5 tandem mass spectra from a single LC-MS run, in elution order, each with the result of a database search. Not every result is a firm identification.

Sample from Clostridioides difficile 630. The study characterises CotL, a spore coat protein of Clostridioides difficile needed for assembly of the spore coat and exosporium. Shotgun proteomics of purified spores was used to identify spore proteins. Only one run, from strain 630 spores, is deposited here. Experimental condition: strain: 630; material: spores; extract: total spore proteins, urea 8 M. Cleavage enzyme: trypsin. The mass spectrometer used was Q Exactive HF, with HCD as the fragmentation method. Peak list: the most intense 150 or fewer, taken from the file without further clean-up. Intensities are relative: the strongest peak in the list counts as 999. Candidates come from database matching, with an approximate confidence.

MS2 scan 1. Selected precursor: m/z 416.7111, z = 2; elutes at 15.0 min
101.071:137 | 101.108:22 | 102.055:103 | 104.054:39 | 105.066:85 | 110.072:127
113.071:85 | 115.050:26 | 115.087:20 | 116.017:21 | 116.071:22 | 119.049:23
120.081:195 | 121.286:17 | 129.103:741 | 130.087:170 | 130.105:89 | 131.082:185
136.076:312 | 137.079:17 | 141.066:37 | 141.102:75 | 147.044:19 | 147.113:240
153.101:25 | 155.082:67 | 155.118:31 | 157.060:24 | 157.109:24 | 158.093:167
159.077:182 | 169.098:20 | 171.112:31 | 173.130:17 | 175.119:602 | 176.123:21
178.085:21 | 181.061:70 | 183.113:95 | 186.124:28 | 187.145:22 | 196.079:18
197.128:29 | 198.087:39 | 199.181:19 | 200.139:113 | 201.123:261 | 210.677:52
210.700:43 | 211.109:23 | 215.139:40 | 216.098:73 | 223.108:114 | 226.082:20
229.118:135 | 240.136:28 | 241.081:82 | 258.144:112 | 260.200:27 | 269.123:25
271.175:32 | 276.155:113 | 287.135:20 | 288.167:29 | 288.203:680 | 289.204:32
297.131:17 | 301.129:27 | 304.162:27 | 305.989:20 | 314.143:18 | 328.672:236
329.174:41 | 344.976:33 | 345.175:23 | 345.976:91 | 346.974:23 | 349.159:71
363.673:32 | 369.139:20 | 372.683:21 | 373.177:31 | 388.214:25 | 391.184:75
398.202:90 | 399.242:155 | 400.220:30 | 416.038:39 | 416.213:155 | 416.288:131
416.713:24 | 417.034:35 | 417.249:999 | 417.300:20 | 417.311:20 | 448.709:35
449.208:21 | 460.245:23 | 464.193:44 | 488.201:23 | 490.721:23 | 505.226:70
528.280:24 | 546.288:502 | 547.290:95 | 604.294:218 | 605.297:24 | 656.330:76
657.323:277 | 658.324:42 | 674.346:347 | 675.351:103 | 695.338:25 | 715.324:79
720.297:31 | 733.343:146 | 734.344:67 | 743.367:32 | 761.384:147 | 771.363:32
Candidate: ASQEEIR (0.80)
Peak assignments: 101.071 imm Q | 102.055 imm E | 131.082 a2 | 141.066 b2-H2O | 157.109 y1-H2O | 158.093 y1-NH3 | 159.077 b2 | 175.119 y1 | 176.123 y1+i | 269.123 b3-H2O | 271.175 y2-NH3 | 287.135 b3 | 288.203 y2 | 289.204 y2+i | 328.672 y5-H2O^2 | 329.174 y5-H2O^2+i | 372.683 y6-NH3^2 | 400.220 y3-NH3 | 416.713 p^2 | 528.280 y4-H2O | 546.288 y4 | 547.290 y4+i | 657.323 y5-NH3 | 658.324 y5-NH3+i | 674.346 y5 | 675.351 y5+i | 743.367 y6-H2O | 761.384 y6

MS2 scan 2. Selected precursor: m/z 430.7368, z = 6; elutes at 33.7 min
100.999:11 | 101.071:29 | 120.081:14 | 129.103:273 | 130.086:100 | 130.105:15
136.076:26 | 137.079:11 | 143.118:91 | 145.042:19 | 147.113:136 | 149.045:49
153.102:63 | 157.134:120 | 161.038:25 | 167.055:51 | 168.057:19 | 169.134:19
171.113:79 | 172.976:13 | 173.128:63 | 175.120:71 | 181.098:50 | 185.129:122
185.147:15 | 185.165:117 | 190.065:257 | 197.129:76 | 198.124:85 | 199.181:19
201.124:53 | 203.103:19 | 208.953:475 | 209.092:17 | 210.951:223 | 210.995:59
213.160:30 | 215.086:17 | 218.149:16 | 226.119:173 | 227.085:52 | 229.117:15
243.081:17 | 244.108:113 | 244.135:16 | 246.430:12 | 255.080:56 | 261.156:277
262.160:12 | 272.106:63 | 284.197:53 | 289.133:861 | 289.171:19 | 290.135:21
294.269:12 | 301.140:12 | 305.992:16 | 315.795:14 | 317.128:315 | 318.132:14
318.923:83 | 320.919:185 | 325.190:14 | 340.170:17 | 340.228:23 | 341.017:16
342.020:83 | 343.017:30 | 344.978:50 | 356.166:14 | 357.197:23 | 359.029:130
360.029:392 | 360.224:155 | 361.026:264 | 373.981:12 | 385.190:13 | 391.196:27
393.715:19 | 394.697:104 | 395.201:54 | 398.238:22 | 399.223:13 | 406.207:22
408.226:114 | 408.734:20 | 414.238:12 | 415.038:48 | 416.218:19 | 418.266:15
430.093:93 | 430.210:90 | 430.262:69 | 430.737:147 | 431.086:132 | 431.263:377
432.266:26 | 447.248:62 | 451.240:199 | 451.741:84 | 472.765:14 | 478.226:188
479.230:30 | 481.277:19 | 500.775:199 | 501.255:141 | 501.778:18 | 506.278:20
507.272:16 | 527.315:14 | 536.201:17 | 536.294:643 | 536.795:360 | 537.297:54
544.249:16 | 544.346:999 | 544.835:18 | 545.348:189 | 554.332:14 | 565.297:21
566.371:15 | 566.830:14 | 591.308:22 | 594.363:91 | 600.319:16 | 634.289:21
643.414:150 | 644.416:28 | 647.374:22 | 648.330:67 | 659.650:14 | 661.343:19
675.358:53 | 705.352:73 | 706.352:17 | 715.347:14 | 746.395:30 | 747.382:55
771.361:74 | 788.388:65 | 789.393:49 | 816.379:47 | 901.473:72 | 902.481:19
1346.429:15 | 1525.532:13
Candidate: unassigned

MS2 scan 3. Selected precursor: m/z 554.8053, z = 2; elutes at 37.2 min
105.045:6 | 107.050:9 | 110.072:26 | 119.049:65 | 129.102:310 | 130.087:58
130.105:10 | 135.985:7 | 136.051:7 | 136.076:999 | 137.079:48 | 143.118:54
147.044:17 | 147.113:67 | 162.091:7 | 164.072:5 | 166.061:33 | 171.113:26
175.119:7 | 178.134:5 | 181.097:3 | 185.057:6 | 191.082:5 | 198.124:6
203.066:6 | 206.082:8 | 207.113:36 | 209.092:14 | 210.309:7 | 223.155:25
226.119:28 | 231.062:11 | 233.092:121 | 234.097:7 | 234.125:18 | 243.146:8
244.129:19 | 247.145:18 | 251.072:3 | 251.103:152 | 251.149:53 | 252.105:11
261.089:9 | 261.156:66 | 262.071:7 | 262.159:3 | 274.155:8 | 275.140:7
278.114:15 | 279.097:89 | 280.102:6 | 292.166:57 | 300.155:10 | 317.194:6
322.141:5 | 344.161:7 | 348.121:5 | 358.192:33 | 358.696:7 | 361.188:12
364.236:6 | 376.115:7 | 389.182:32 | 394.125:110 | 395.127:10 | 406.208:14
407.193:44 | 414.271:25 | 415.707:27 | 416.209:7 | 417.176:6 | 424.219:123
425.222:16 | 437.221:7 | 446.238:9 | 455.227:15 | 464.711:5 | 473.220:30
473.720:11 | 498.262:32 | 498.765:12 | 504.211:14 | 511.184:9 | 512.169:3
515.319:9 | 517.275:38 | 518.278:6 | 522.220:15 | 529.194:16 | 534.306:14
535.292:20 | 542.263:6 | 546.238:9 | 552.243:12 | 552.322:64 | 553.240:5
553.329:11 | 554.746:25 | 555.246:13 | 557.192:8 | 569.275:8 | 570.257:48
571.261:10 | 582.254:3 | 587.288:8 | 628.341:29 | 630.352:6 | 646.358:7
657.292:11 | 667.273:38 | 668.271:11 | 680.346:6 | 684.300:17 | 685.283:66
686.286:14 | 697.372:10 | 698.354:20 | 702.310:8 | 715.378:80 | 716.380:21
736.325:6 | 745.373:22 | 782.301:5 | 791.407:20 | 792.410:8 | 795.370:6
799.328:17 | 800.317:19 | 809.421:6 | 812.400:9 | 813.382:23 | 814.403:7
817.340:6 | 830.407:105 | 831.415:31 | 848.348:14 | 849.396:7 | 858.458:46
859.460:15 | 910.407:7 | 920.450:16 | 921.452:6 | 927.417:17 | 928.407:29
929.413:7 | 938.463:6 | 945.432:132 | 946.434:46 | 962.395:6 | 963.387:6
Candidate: IHIDDTPGIK (0.85)
Error: +3.3 ppm
Protein's organism: Clostridioides difficile
Peak assignments: 110.072 imm H | 129.102 y1-H2O | 130.087 y1-NH3 | 130.105 y1-H2O+i | 147.113 y1 | 223.155 a2 | 251.149 b2 | 364.236 b3 | 414.271 y4 | 498.262 y9^2 | 498.765 y9^2+i | 515.319 y5 | 630.352 y6 | 745.373 y7 | 858.458 y8 | 859.460 y8+i

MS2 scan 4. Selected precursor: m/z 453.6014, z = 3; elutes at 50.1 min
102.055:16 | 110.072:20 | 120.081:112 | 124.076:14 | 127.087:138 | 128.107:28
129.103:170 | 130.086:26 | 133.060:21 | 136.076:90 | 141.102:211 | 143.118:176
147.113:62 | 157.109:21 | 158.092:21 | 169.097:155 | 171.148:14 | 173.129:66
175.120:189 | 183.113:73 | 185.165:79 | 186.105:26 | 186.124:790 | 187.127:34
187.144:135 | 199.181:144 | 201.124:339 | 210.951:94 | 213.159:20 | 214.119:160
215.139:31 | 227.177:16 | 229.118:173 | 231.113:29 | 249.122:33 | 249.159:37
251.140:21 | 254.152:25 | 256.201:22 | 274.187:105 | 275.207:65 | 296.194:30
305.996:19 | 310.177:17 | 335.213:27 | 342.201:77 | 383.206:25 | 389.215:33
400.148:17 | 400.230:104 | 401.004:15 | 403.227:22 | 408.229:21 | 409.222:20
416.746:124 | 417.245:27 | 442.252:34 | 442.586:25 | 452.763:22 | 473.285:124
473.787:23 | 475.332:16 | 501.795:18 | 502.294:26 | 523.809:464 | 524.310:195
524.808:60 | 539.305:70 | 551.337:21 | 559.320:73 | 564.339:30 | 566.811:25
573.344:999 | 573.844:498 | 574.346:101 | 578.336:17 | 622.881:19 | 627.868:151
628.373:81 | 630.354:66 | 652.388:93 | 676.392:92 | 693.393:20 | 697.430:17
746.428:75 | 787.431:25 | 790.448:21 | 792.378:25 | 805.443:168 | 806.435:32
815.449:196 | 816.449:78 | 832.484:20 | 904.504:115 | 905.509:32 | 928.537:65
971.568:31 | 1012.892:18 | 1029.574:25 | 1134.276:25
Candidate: NVVTIYIRPQR (0.99)
Error: -0.5 ppm
Protein's organism: Clostridioides difficile
Peak assignments: 136.076 imm Y | 157.109 y1-H2O | 158.092 y1-NH3 | 173.129 internal VT-CO | 175.120 y1 | 183.113 internal VT-H2O | 186.124 a2 | 187.127 a2+i | 187.144 internal TI-CO | 201.124 internal VT | 214.119 b2 | 215.139 internal TI | 335.213 y5^2 | 383.206 y3-NH3 | 400.230 y3 | 408.229 y6-NH3^2 | 416.746 y6^2 | 417.245 y6^2+i | 473.285 y7^2 | 473.787 y7^2+i | 523.809 y8^2 | 524.310 y8^2+i | 524.808 y8^2+2i | 539.305 y4-NH3 | 564.339 y9-H2O^2 | 573.344 y9^2 | 573.844 y9^2+i | 574.346 y9^2+2i | 622.881 y10^2 | 652.388 y5-NH3 | 815.449 y6-NH3 | 816.449 y6-NH3+i | 832.484 y6 | 928.537 y7-NH3 | 1029.574 y8-NH3

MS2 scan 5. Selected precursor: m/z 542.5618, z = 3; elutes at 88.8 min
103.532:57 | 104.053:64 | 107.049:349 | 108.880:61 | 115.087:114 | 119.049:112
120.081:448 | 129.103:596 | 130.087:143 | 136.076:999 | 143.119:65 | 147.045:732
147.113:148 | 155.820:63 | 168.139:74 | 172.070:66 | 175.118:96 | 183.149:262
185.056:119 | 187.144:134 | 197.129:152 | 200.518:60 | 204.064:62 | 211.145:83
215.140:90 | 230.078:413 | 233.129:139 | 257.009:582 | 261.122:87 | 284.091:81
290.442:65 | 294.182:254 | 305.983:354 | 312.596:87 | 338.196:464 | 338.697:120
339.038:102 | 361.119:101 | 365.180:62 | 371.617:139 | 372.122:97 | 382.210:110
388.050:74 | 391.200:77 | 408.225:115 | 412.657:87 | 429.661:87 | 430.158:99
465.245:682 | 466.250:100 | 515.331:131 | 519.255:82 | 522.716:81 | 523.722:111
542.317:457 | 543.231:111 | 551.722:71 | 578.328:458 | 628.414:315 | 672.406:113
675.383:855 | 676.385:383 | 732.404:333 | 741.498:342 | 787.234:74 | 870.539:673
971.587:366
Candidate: unidentified